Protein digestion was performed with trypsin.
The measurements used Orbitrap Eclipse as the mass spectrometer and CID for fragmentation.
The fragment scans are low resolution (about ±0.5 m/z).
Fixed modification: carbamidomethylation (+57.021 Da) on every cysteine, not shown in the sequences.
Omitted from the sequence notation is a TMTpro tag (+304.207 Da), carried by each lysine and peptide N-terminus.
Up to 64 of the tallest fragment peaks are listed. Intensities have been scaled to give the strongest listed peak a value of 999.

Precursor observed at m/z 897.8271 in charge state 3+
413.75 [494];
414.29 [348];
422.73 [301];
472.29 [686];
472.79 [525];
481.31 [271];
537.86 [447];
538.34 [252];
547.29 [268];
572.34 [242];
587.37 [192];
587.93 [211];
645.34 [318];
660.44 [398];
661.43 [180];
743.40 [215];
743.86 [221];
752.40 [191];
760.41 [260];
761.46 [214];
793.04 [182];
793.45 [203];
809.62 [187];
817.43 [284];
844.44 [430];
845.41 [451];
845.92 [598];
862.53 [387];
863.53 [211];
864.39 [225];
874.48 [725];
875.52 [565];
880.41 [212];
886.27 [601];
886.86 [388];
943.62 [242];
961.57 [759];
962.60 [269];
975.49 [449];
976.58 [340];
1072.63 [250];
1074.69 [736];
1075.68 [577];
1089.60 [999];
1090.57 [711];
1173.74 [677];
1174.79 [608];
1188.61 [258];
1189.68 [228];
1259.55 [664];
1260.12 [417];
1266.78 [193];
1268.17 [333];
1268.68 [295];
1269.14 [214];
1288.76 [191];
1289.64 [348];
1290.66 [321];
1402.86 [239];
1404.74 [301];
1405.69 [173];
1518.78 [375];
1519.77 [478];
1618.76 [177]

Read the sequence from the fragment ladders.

The precursor at m/z 897.8271 with charge 3+ has a neutral mass of 2690.459 Da.

The y-ion series, read from the C-terminus, with a start of 19.018 (water plus a proton):
y(n) 572.34: +553.32 = a stretch of undetermined residues
y(n) 760.41: +188.07 = a gap that may be G + M, or S + T (this step gives no order)
y(n) 817.43: +57.02 = G
y(n) 874.48: +57.05 = G
y(n) 975.49: +101.01 = T
y(n) 1089.60: +114.11 = N
y(n) 1188.61: +99.01 = V
y(n) 1289.64: +101.03 = T
y(n) 1404.74: +115.10 = D
y(n) 1518.78: +114.04 = N
Gap from the last y ion to MH+: 1172.69 = a stretch of undetermined residues

With a proton (1.007) as the starting point, the b ladder from the N-terminus reads:
b2 547.29: +546.28 = a gap that may be E + L/I, or N + Q, after taking off the terminal +304.21 (this step gives no order)
b3 660.44: +113.15 = L/I
b5 862.53: +202.09 = a gap that may be A + M, or D + S, or T + T (this step gives no order)
b6 961.57: +99.04 = V
b7 1074.69: +113.12 = L/I
b8 1173.74: +99.05 = V
b10 1402.86: +229.12 = a gap that may be D + N, or Q + T (this step gives no order)

Combined: [gap 546.28]L[gap 202.09]VLVNDTVNTGG[gap 188.07][gap 553.32]. These steps give only the mass of each gap. L is written for L/I.

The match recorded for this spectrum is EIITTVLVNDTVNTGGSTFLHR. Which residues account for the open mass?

546.28: [TMTpro]-EI, 546.334 by calculation
202.09: TT, 202.095 by calculation
188.07: ST, 188.080 by calculation
553.32: FLHR, 553.313 by calculation
Peptide mass: 2690.456 Da (calculated).

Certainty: 0.99
Explained peaks: 572.34 y4, 760.41 y6, 817.43 y7, 874.48 y8, 975.49 y9, 1089.60 y10, 1188.61 y11, 1289.64 y12, 645.34 y12++, 1404.74 y13, 1518.78 y14, 809.62 y15++, 547.29 b2, 660.44 b3, 862.53 b5, 961.57 b6, 481.31 b6++, 1074.69 b7, 1173.74 b8, 587.37 b8++, 1402.86 b10, 752.40 b11++, 1259.55 b21++, 943.62 b6-H2O, 793.04 b12-H2O++, 661.43 b3 isotope, 863.53 b5 isotope, 962.60 b6 isotope, 976.58 y9 isotope, 1075.68 b7 isotope, 1090.57 y10 isotope, 1174.79 b8 isotope, 1189.68 y11 isotope, 1290.66 y12 isotope, 1405.69 y13 isotope